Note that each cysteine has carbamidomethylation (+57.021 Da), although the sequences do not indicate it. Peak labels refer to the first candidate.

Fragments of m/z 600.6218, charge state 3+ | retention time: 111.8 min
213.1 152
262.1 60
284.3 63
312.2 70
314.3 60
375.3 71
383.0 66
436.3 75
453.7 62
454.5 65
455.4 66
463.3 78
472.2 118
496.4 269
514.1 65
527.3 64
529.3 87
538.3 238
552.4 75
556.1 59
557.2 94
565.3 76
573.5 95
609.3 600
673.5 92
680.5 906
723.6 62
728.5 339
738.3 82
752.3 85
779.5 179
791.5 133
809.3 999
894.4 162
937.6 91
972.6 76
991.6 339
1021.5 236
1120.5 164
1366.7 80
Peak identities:
| m/z | ion |
|---|---|
| 213.1 | b4^2 |
| 262.1 | y2 |
| 375.3 | y3 |
| 453.7 | b9^2 |
| 496.4 | y9^2 |
| 538.3 | y4 |
| 573.5 | y11-H2O^2 |
| 609.3 | y5 |
| 680.5 | y6 |
| 738.3 | b7 |
| 779.5 | y7 |
| 809.3 | b8 |
| 894.4 | y8 |
| 991.6 | y9 |
| 1021.5 | b10 |
| 1120.5 | b11 |
Proposed sequence: ADTHPDTAPDVAAYLDK (confidence 99%)
Calculated monoisotopic mass: 1798.8374 Da; Precursor error: +3.4 ppm; Cleavages seen: 10 of 16; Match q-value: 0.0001; Protein match: Ankyrin repeats (3 copies) family protein (CGC20_14120, A0A504X6V7); Residues: 325-341; Species: Leishmania donovani; Observed mass: 1798.844 Da; Order taken from the database: A1-H4, P5-T7, D16-K17

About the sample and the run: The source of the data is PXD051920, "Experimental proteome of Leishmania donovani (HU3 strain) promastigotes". The sample under study is from Leishmania donovani. Mid-log promastigotes lysed in SDS/urea buffer; S-Trap trypsin digestion or short-run SDS-PAGE in-gel digestion with trypsin or chymotrypsin; C18 desalting; nanoLC (180 min gradient, C18) on LTQ-Orbitrap Velos Pro, top-20 DDA with dynamic exclusion. The sample: strain: HU3; material: promastigote cells; time: mid-logarithmic growth phase; medium: RPMI with 10% fetal bovine serum and hemin. enzyme=trypsin. The spectra were recorded on LTQ Orbitrap Velos. Low-resolution MS/MS; allow 0.5 m/z on fragment masses.